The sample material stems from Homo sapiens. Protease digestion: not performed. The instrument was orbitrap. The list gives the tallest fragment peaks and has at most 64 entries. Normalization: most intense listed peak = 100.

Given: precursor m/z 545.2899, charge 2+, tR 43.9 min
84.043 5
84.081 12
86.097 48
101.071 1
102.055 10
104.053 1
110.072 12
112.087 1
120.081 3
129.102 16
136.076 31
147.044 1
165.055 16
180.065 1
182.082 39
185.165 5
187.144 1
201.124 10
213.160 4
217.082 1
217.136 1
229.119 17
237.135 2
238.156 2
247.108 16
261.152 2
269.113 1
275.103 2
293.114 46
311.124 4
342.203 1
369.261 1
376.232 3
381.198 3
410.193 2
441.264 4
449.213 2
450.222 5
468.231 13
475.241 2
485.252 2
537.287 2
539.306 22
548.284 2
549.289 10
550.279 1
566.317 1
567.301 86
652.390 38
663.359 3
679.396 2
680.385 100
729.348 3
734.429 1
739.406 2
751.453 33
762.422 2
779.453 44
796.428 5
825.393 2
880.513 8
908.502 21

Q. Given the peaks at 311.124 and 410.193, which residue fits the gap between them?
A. It works out to 99.069, which fits valine (V) (residue mass 99.068).

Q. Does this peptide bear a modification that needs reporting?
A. Negative.

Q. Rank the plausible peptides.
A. RSHSVIVEY (confidence 0.99)

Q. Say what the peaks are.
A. Imm-E-H2O (84.043), Imm-L/I (86.097), Imm-E (102.055), Imm-H (110.072), Imm-R-NH3 (112.087), Imm-Y (136.076), y1 (182.082), VI-CO internal (185.165), VE-CO internal (201.124), VI internal (213.160), VE internal (229.119), y2-H2O (293.114), y2 (311.124), IVE internal (342.203), b3 (381.198), y3 (410.193), b4-H2O (450.222), b4 (468.231), a5 (539.306), b5-H2O (549.289), b5-NH3 (550.279), b5 (567.301), a6 (652.390), b6-NH3 (663.359), b6 (680.385), a7 (751.453), b7-NH3 (762.422), b7 (779.453), b8 (908.502)

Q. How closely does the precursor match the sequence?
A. From the calculated m/z, 545.2880, an error of +3.5 ppm follows.